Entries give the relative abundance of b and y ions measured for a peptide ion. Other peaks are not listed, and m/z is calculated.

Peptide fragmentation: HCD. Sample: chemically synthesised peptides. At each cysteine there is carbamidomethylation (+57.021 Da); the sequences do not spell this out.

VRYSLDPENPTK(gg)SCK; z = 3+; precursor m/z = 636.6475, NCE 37
147.1128 : 7% y1
256.1768 : 3% b2
307.1435 : 7% y2
367.6952 : 2% b6^2
394.1755 : 12% y3
417.7105 : 13% y6^2
419.2401 : 2% b3
506.2722 : 8% b4
619.3562 : 10% b5
636.3134 : 12% y4
734.3832 : 100% b6
737.3610 : 11% y5
831.4359 : 3% b7
834.4138 : 25% y6
948.4567 : 7% y7
960.4785 : 14% b8
1074.5215 : 4% b9

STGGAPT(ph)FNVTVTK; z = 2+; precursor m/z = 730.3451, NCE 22
147.1128 : 6% y1
189.0870 : 7% b2
248.1605 : 17% y2
303.1299 : 6% b4
347.2289 : 6% y3
374.1670 : 51% b5
448.2766 : 15% y4
471.2198 : 3% b6
543.7652 : 61% y9^2
547.3450 : 4% y5
579.2838 : 11% y10^2
607.7945 : 4% y11^2
636.3052 : 38% y12^2
661.3879 : 10% y6
686.8290 : 4% y13^2
808.4564 : 7% y7
1012.4136 : 7% b10
1086.5231 : 100% y9
1113.4612 : 3% b11
1157.5602 : 6% y10
1212.5297 : 3% b12
1214.5817 : 5% y11
1271.6031 : 7% y12
1313.5773 : 3% b13

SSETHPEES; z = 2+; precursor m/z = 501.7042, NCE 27
106.0499 : 50% y1
175.0713 : 66% b2
235.0925 : 10% y2
304.1139 : 5% b3
350.1508 : 5% y6^2
384.6616 : 4% b7^2
449.1829 : 28% b8^2
458.1881 : 8% y8^2
461.1878 : 47% y4
542.2205 : 22% b5
598.2467 : 9% y5
699.2944 : 43% y6
768.3159 : 25% b7
828.3370 : 100% y7
897.3585 : 59% b8
915.3690 : 38% y8

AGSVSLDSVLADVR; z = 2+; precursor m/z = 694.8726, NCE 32
129.0659 : 4% b2
175.1190 : 12% y1
216.0979 : 35% b3
274.1874 : 100% y2
315.1663 : 8% b4
389.2143 : 14% y3
402.1983 : 7% b5
460.2514 : 20% y4
515.2824 : 2% b6
573.3355 : 34% y5
630.3093 : 3% b7
672.4039 : 15% y6
717.3414 : 1% b8
759.4359 : 44% y7
874.4629 : 74% y8
987.5469 : 39% y9
1074.5790 : 91% y10
1173.6473 : 4% y11

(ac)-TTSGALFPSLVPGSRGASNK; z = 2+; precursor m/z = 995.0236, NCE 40
147.1128 : 1% y1
245.1132 : 2% b2
261.1557 : 2% y2
332.1452 : 6% b3
348.1878 : 2% y3
389.1667 : 100% b4
419.2249 : 1% y4
460.2038 : 91% b5
476.2463 : 6% y5
573.2878 : 7% b6
632.3475 : 2% y6
635.3491 : 2% y13^2
719.3795 : 1% y7
776.4009 : 2% y8
873.4537 : 47% y9
972.5221 : 9% y10
1085.6062 : 3% y11
1172.6382 : 6% y12
1269.6909 : 52% y13
1270.6677 : 21% b13
1416.7594 : 11% y14
1529.8435 : 3% y15

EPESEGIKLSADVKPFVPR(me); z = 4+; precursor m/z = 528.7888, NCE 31
189.1346 : 3% y1
227.1026 : 1% b2
286.1874 : 5% y2
315.1921 : 30% y5^2
379.2396 : 7% y6^2
385.2558 : 4% y3
428.7738 : 9% y7^2
457.6100 : 5% y12^3
486.2873 : 3% y8^2
514.3118 : 10% y14^3
521.8058 : 6% y9^2
532.3242 : 7% y4
557.3260 : 5% y15^3
565.3218 : 16% y10^2
586.3367 : 19% y16^3
621.8639 : 11% y11^2
629.3770 : 100% y5
661.7018 : 1% y18^3
685.9114 : 8% y12^2
742.4534 : 2% y13^2
757.4719 : 4% y6
770.9641 : 2% y14^2
856.5403 : 1% y7

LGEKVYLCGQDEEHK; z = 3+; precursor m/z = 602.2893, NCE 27
147.1128 : 22% y1
171.1128 : 22% b2
284.1717 : 11% y2
421.6856 : 22% y7^2
482.2520 : 11% b8^2
501.7009 : 44% y8^2
542.2569 : 11% y4
558.2429 : 11% y9^2
639.7746 : 11% y10^2
657.2839 : 56% y5
690.3821 : 67% b6
753.3563 : 22% y12^2
785.3424 : 11% y6
803.4662 : 78% b7
817.8776 : 22% y13^2
842.3639 : 100% y7
846.3883 : 89% y14^2
963.4968 : 11% b8
1002.3945 : 44% y8

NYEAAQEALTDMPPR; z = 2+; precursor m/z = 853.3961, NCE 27
175.1190 : 8% y1
272.1717 : 7% y2
278.1135 : 62% b2
369.2245 : 100% y3
407.1561 : 50% b3
478.1932 : 34% b4
500.2650 : 45% y4
549.2303 : 19% b5
615.2919 : 17% y5
677.2889 : 5% b6
716.3396 : 50% y6
796.3747 : 6% y14^2
806.3315 : 15% b7
829.4236 : 38% y7
877.3687 : 10% b8
900.4608 : 54% y8
990.4527 : 8% b9
1029.5034 : 54% y9
1157.5619 : 63% y10
1206.5273 : 5% b11
1228.5990 : 67% y11
1299.6361 : 63% y12
1337.5677 : 4% b12
1428.6787 : 38% y13